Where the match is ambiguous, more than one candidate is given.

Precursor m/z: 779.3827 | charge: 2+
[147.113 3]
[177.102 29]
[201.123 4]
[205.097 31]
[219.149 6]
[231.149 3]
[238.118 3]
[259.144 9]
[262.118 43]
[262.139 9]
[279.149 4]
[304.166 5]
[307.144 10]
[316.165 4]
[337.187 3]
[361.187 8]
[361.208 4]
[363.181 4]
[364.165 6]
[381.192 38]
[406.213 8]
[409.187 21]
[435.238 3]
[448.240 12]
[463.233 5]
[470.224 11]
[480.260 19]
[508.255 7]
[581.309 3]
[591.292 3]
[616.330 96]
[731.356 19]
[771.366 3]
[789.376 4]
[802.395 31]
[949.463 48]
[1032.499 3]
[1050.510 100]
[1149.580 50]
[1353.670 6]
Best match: GFGFVTFADPASVDK
Match confidence: 99%
Modified residues: none
Formula: C73H104N16O22
Matched intensity: 87%
Bond coverage: 12 of 14
Protein match: RNA-binding protein Musashi homolog 2 (Msi2, Q920Q6)
Peak annotations:
mz,ion
147.113,y1 +K
262.139,y2 +D
361.208,y3 +V
448.240,y4 +S
616.330,y6 +PA
731.356,y7 +D
802.395,y8 +A
949.463,y9 +F
1050.510,y10 +T
1149.580,y11 +V
1353.670,y13 +GF
205.097,b2 +GF
262.118,b3 +G
409.187,b4 +F
508.255,b5 +V
1032.499,y10-H2O
591.292,b6-H2O
177.102,a2
381.192,a4
480.260,a5
201.123,internal VT
304.166,internal GFV
470.224,internal PASVD

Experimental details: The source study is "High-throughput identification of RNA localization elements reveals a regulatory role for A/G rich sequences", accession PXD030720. The origin of the sample is Mus musculus. Protease used: trypsin. Acquisition was done on Q Exactive HF. Where isotope peaks gave a fragment's charge, it was converted to its singly charged m/z.